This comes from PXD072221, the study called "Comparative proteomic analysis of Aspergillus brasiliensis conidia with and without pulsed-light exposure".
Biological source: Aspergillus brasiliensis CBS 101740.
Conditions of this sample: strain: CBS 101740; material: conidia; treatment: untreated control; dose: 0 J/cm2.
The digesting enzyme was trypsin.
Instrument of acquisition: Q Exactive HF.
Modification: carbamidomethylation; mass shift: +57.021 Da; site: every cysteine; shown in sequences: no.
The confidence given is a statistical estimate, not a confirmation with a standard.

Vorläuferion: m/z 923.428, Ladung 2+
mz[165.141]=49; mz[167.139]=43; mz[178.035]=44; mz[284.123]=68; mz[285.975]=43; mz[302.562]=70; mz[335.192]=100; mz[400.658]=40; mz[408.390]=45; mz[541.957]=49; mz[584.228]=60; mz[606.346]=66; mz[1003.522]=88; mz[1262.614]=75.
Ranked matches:
1. PADGNETSAAYYSALTSK [very likely]
Calculated mass: 1844.8428 Da
Intensity explained: 54%
Bond coverage: 5 of 17
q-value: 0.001
From protein: Transketolase (ASPBRDRAFT_194499, A0A1L9UPI5)
Taxon: Aspergillus brasiliensis
Annotation: 335.192 y3; 606.346 y6; 1003.522 y9; 1262.614 y12; 284.123 b3; 584.228 b6